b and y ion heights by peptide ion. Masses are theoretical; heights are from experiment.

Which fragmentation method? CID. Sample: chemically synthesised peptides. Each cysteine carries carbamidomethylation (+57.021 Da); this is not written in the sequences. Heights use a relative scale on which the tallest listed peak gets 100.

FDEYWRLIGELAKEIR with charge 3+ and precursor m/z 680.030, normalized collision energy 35
263.103 : 15 (b2+)
273.174 : 2 (y4++)
288.203 : 48 (y2+)
308.692 : 3 (y5++)
365.235 : 11 (y6++)
392.145 : 8 (b3+)
417.246 : 14 (y3+)
449.198 : 3 (b6++)
458.267 : 11 (y8++)
505.740 : 6 (b7++)
514.809 : 3 (y9++)
545.341 : 33 (y4+)
555.209 : 5 (b4+)
562.282 : 6 (b8++)
571.351 : 4 (y10++)
590.793 : 2 (b9++)
616.378 : 42 (y5+)
649.401 : 19 (y11++)
655.314 : 9 (b10++)
711.856 : 2 (b11++)
729.462 : 18 (y6+)
741.288 : 3 (b5+)
742.441 : 36 (y12++)
747.375 : 2 (b12++)
811.422 : 1 (b13++)
823.972 : 43 (y13++)
858.504 : 4 (y7+)
875.944 : 100 (b14++)
888.494 : 63 (y14++)
897.389 : 7 (b6+)
915.526 : 45 (y8+)
932.486 : 6 (b15++)
946.007 : 40 (y15++)
1010.473 : 16 (b7+)
1028.610 : 2 (y9+)
1123.557 : 14 (b8+)
1141.694 : 1 (y10+)
1180.579 : 3 (b9+)
1309.621 : 15 (b10+)
1422.705 : 4 (b11+)
1493.742 : 6 (b12+)

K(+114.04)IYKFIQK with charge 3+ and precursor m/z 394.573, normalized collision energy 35
147.113 : 3 (y1+)
268.166 : 7 (y4++)
275.171 : 2 (y2+)
324.197 : 3 (b4++)
332.213 : 4 (y5++)
356.229 : 36 (b2+)
388.255 : 6 (y3+)
413.745 : 14 (y6++)
454.274 : 3 (b6++)
470.287 : 3 (y7++)
518.303 : 4 (b7++)
519.293 : 5 (b3+)
535.324 : 100 (y4+)
647.388 : 2 (b4+)
663.419 : 2 (y5+)
794.456 : 1 (b5+)
826.482 : 1 (y6+)
939.566 : 2 (y7+)

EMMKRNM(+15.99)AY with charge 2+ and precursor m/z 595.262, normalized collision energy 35
261.090 : 18 (b2+)
400.154 : 18 (y3+)
465.220 : 73 (y7++)
469.206 : 9 (b7++)
504.725 : 45 (b8++)
514.197 : 55 (y4+)
530.740 : 100 (y8++)
670.298 : 45 (y5+)
676.327 : 9 (b5+)
798.393 : 36 (y6+)
929.433 : 27 (y7+)

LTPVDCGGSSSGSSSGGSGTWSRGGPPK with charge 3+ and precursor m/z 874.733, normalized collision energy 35
968.941 : 20 (y22++)
1048.956 : 40 (y23++)
1106.470 : 40 (y24++)
1204.530 : 100 (y26++)
1205.510 : 60 (b13+)

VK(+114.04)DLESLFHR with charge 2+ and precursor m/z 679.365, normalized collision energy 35
312.178 : 21 (y2+)
330.185 : 1 (y5++)
342.214 : 13 (b2+)
350.187 : 1 (b5++)
450.245 : 1 (b7++)
451.248 : 2 (y7++)
457.241 : 19 (b3+)
459.246 : 41 (y3+)
508.762 : 4 (y8++)
523.779 : 2 (b8++)
570.325 : 12 (b4+)
572.330 : 24 (y4+)
592.309 : 6 (b9++)
629.831 : 65 (y9++)
659.362 : 61 (y5+)
699.367 : 16 (b5+)
786.399 : 8 (b6+)
788.405 : 38 (y6+)
899.483 : 16 (b7+)
901.489 : 42 (y7+)
1016.516 : 100 (y8+)
1046.552 : 14 (b8+)
1183.611 : 19 (b9+)
1258.654 : 1 (y9+)

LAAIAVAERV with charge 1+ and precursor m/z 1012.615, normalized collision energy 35
369.250 : 7 (b4+)
403.230 : 2 (y3+)
440.287 : 16 (b5+)
474.267 : 10 (y4+)
539.355 : 21 (b6+)
573.336 : 6 (y5+)
610.392 : 10 (b7+)
644.373 : 8 (y6+)
739.435 : 12 (b8+)
757.457 : 6 (y7+)
828.494 : 10 (y8+)
895.536 : 100 (b9+)
899.531 : 4 (y9+)

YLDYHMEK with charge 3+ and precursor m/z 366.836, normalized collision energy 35
147.113 : 3 (y1+)
272.631 : 2 (y4++)
276.155 : 1 (y2+)
277.155 : 10 (b2+)
346.656 : 3 (b5++)
354.163 : 24 (y5++)
392.182 : 7 (b3+)
407.196 : 3 (y3+)
411.676 : 100 (y6++)
468.218 : 44 (y7++)
476.697 : 1 (b7++)
544.255 : 3 (y4+)
707.318 : 2 (y5+)

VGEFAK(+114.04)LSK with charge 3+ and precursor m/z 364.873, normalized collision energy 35
147.113 : 7 (y1+)
157.097 : 8 (b2+)
234.145 : 27 (y2+)
286.140 : 6 (b3+)
295.187 : 13 (y4++)
330.706 : 7 (y5++)
347.229 : 35 (y3+)
373.695 : 4 (b6++)
404.240 : 16 (y6++)
430.237 : 3 (b7++)
433.208 : 10 (b4+)
468.761 : 10 (y7++)
473.753 : 3 (b8++)
497.272 : 100 (y8++)
504.245 : 8 (b5+)
589.367 : 8 (y4+)
660.404 : 4 (y5+)
746.383 : 2 (b6+)
807.472 : 3 (y6+)

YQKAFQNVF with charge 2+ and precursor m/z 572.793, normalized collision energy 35
166.086 : 1 (y1+)
265.155 : 3 (y2+)
292.129 : 21 (b2+)
379.198 : 3 (y3+)
383.698 : 3 (b6++)
420.224 : 13 (b3+)
427.232 : 1 (y7++)
440.719 : 13 (b7++)
490.253 : 100 (b8++)
491.261 : 49 (b4+)
507.256 : 13 (y4+)
638.330 : 13 (b5+)
654.325 : 5 (y5+)
725.362 : 4 (y6+)
766.388 : 21 (b6+)
853.457 : 31 (y7+)
880.431 : 12 (b7+)
979.500 : 14 (b8+)
981.515 : 2 (y8+)

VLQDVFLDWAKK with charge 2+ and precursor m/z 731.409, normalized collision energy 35
213.160 : 3 (b2+)
275.208 : 4 (y2+)
341.218 : 7 (b3+)
346.245 : 4 (y3+)
454.255 : 2 (y7++)
456.245 : 17 (b4+)
503.790 : 3 (y8++)
532.324 : 53 (y4+)
555.314 : 11 (b5+)
561.303 : 1 (y9++)
625.332 : 69 (y10++)
647.351 : 26 (y5+)
681.874 : 44 (y11++)
702.382 : 10 (b6+)
760.435 : 29 (y6+)
815.466 : 7 (b7+)
907.504 : 100 (y7+)
930.493 : 18 (b8+)
1006.572 : 37 (y8+)
1116.572 : 6 (b9+)
1121.599 : 49 (y9+)
1187.609 : 8 (b10+)
1249.658 : 27 (y10+)
1315.704 : 3 (b11+)

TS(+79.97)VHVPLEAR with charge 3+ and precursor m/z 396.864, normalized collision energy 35
246.156 : 9 (y2+)
253.094 : 4 (b4++)
269.053 : 2 (b2+)
293.171 : 100 (y5++)
302.628 : 13 (b5++)
342.706 : 7 (y6++)
351.155 : 2 (b6++)
368.122 : 1 (b3+)
375.199 : 20 (y3+)
407.697 : 10 (b7++)
411.235 : 2 (y7++)
460.769 : 7 (y8++)
472.218 : 2 (b8++)
488.283 : 19 (y4+)
505.181 : 19 (b4+)
507.736 : 3 (b9++)
544.268 : 5 (y9++)
585.336 : 35 (y5+)
604.249 : 19 (b5+)
701.302 : 1 (b6+)

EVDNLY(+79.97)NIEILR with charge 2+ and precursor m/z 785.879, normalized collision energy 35
288.203 : 28 (y2+)
344.145 : 1 (b3+)
401.287 : 34 (y3+)
458.188 : 2 (b4+)
530.330 : 67 (y4+)
557.289 : 6 (y8++)
571.272 : 10 (b5+)
614.310 : 14 (y9++)
643.414 : 16 (y5+)
671.824 : 33 (y10++)
721.358 : 3 (y11++)
757.457 : 100 (y6+)
814.302 : 4 (b6+)
928.345 : 3 (b7+)
1000.486 : 96 (y7+)
1041.429 : 9 (b8+)
1113.570 : 22 (y8+)
1170.471 : 7 (b9+)
1227.613 : 9 (y9+)
1283.556 : 7 (b10+)
1342.640 : 9 (y10+)
1396.640 : 6 (b11+)

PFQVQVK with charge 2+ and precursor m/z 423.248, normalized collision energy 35
147.113 : 5 (y1+)
245.128 : 28 (b2+)
246.181 : 12 (y2+)
373.187 : 20 (b3+)
374.240 : 13 (y3+)
472.255 : 6 (b4+)
473.308 : 30 (y4+)
600.314 : 7 (b5+)
601.367 : 100 (y5+)
699.382 : 9 (b6+)
748.435 : 41 (y6+)